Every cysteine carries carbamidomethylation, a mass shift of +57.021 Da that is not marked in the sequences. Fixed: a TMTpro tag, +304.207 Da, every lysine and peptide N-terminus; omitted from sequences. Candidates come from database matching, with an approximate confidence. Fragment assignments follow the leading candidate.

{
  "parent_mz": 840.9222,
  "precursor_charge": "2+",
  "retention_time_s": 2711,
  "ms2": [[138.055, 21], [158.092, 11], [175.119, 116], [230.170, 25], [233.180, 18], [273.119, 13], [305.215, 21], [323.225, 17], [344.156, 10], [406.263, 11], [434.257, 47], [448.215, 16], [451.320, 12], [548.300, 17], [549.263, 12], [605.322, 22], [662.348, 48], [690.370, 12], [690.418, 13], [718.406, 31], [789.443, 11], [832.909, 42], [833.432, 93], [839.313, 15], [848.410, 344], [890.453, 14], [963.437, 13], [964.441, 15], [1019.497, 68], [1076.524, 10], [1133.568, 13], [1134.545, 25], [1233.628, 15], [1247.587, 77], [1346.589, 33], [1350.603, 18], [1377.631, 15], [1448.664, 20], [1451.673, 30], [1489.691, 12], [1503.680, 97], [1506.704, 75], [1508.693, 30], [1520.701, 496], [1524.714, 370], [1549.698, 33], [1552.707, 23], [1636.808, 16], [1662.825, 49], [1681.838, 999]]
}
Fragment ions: y1 +R 175.12, y4 +SAD 448.22, y5 +T 549.26, y6 +L 662.35, y8 +GE 848.41, y9 +N[Deamidated] 963.44, y10 +I 1076.52, y12 +NG 1247.59, b1 +E 434.26, b2 +N 548.30, b3 +G 605.32, b4 +I 718.41, b5 +N[Deamidated] 833.43, b6 +G 890.45, b7 +E 1019.50, b9 +LT 1233.63, y1-NH3 158.09, y2-NH3 273.12, y3-NH3 344.16, b12-NH3 1489.69, a1 406.26, tag ion 305.22, y9 iso1 964.44
Assignment: ENGIN[Deamidated]GELTSADR
P(correct): 99%
Mods: deamidation on N5
Chemical formula: C62[13C]7H114N18[15N]2O28
Precursor error: +0.7 ppm
Intensity explained: 29%
Bond coverage: 10 of 12
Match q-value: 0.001
Species: Rattus norvegicus
Residues the ladder does not order: S10-D12

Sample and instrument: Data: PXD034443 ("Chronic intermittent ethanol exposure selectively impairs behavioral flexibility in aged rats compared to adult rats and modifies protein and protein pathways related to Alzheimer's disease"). Species sampled: Rattus norvegicus. The sample: material: hippocampus; time: aged (70 weeks old at start); tmt mix: ethanol gavage and water gavage rats; fraction: 2. Peptides were produced with trypsin as the protease. Run on Q Exactive HF.